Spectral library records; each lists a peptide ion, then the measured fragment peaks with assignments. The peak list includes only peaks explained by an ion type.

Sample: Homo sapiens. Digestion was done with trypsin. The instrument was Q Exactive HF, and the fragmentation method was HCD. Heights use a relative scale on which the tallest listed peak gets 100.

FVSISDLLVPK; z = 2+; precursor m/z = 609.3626
120.08(92) imm(F)
129.10(9) y(1)-H2O
130.09(3) y(1)-NH3
147.11(9) y(1)
173.13(12) internal SI-CO
185.16(2) internal LV-CO
187.11(3) internal VS
199.18(2) internal LL-CO
201.12(5) internal SI
213.16(1) internal LV
219.15(100) a(2)
226.15(6) y(2)-H2O
227.18(3) internal LL
229.12(2) internal DL
244.17(41) y(2)
247.14(27) b(2)
316.15(8) internal ISD
316.17(10) b(3)-H2O
326.24(1) internal LLV
334.18(9) b(3)
342.20(3) internal DLL
343.23(11) y(3)
403.18(3) internal SISD
429.23(15) internal ISDL
441.27(1) internal DLLV
456.32(2) y(4)
569.40(3) y(5)
684.43(2) y(6)
771.46(15) y(7)
884.54(4) y(8)
971.58(29) y(9)
1070.64(1) y(10)
P(correct): 0.99